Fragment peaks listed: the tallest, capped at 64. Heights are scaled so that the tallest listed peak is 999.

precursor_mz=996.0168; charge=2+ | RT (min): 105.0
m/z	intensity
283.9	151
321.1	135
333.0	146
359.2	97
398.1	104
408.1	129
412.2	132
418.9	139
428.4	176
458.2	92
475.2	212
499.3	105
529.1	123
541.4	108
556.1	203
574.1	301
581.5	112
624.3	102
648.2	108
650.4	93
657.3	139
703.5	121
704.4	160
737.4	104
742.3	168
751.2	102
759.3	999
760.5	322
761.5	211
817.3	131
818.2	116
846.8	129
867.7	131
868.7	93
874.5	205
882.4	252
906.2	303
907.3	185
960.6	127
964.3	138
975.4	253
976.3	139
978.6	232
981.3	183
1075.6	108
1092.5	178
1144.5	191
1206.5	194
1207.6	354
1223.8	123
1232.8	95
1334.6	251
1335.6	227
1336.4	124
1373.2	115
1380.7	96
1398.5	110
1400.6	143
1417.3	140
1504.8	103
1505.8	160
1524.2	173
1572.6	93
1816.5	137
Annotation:
475.2 y4
574.1 y5
759.3 y7
1092.5 y10
1206.5 y11
1334.6 y12
1504.8 y14
359.2 b3
657.3 b6
458.2 y4-NH3
742.3 y7-NH3
882.4 b8-NH3
981.3 b9-NH3
1400.6 b13-NH3
760.5 y7 13C
1335.6 y12 13C
Candidate: MLNQGLQNVSFGQVNSVR, 99%
Modifications: none
Chemical formula: C84H139N27O27S
Calculated mass: 1990.0054 Da
Error: +6.8 ppm
Cleavages seen: 8 of 17
Organism: Escherichia coli
Observed mass: 1990.019 Da
Order not shown by the fragments: M1-N3, G5-L6, V9-F11, G12-Q13, N15-R18

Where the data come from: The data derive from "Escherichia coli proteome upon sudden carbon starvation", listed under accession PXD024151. Sample: Escherichia coli. Sample conditions: material: cells. The protease here was trypsin. Acquisition: CID on LTQ Orbitrap Elite. Fragment m/z values are accurate only to about 0.5.